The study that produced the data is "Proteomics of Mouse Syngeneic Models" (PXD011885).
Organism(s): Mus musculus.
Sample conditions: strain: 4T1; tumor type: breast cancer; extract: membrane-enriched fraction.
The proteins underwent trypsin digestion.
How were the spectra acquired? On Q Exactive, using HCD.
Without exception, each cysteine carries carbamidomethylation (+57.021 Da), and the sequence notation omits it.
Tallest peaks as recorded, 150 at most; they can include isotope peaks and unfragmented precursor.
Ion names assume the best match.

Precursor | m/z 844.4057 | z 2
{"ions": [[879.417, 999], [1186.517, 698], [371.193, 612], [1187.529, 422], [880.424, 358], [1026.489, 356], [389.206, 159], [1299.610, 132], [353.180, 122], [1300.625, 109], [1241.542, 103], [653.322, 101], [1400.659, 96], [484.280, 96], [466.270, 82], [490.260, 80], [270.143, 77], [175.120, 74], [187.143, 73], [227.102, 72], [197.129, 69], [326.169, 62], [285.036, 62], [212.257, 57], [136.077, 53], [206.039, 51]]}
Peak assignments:
y5 490.260
y6 +Y 653.322
y8 +PE 879.417
y9 +F 1026.489
y10 +C 1186.517
y12 +TI 1400.659
b4 389.206
b11 1299.610
b3-H2O 270.143
b4-H2O 371.193
b5-H2O 484.280
int(PE) 227.102
Imm-Y 136.077
y8 M+1 880.424
y10 M+1 1187.529
Candidate peptides:
* SSLTICFPEYTGANK 0.99
Mods: only the fixed ones; Error: +2.7 ppm; Bond coverage: 8 of 14; Protein: Guanine nucleotide-binding protein G(i) subunit alpha-2 (Gnai2, P08752); Protein positions: 282-296; Taxon: Mus musculus; Residues whose order the peaks leave open: S1-L3, P8-E9, G12-K15